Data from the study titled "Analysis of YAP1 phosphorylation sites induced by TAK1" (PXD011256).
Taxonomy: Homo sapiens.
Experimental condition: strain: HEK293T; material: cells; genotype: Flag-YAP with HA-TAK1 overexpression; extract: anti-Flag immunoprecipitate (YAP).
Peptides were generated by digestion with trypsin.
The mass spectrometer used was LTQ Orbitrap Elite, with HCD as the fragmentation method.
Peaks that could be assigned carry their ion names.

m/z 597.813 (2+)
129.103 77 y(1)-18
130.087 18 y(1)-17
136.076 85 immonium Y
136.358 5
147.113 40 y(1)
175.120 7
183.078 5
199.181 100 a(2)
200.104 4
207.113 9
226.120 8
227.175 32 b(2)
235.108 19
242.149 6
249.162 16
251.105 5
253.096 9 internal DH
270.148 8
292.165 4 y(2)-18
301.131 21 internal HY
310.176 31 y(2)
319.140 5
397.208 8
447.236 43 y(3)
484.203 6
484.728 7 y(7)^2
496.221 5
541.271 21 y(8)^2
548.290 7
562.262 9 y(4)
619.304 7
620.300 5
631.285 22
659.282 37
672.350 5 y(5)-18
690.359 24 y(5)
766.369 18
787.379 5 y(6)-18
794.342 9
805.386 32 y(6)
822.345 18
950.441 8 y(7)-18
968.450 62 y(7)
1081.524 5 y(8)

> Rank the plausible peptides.
ILYDKDHYK (0.99)

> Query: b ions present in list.
b2.

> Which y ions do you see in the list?
y1, y2, y3, y4, y5, y6, y7 and y8.

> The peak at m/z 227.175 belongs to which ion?
Peak m/z 227.175 -> b(2): the first 2 residues (IL), charge 1+.

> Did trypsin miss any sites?
1 missed, following K5.